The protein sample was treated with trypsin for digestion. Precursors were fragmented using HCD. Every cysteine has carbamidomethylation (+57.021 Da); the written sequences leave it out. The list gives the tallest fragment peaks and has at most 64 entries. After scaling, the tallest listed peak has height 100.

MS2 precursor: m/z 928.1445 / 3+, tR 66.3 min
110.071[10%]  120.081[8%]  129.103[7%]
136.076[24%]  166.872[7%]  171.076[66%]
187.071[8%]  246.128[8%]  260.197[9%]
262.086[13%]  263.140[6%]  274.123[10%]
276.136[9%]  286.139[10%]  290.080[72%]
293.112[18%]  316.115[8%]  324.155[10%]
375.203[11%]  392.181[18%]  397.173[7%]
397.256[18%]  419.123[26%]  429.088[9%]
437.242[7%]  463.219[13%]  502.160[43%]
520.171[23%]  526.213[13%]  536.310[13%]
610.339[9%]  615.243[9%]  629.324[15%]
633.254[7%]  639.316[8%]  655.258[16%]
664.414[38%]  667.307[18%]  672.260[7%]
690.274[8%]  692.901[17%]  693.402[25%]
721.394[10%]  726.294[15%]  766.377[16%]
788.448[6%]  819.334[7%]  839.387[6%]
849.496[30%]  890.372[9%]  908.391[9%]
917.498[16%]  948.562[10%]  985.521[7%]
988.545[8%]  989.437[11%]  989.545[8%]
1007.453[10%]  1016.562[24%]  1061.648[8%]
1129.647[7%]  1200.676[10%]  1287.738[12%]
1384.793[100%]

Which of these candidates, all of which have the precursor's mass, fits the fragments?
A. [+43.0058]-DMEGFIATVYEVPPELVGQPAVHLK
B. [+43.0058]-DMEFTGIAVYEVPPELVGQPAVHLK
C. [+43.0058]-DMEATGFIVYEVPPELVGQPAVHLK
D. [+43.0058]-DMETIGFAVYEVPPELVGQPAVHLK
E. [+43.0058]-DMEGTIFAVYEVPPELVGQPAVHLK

Candidate D, [+43.0058]-DMETIGFAVYEVPPELVGQPAVHLK. b and y ions matched: 14 for A, 13 for B, 13 for C, 16 for D and 14 for E.

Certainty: 0.99
Peak labels: {"260.197": "y2", "397.256": "y3", "664.414": "y6", "849.496": "y8", "948.562": "y9", "1061.648": "y10", "1287.738": "y12", "1384.793": "y13", "692.901": "y13++", "290.080": "b2", "419.123": "b3", "520.171": "b4", "633.254": "b5", "690.274": "b6", "908.391": "b8", "1007.453": "b9", "129.103": "y1-H2O", "502.160": "b4-H2O", "615.243": "b5-H2O", "672.260": "b6-H2O", "819.334": "b7-H2O", "890.372": "b8-H2O", "989.437": "b9-H2O", "262.086": "a2", "263.140": "int VY", "276.136": "int GFA", "293.112": "int YE", "324.155": "int PPE", "375.203": "int GFAV", "392.181": "int VYE", "437.242": "int PPEL", "463.219": "int AVYE", "536.310": "int PPELV", "110.071": "immonium H", "120.081": "immonium F", "136.076": "immonium Y", "693.402": "y13++ M+1"}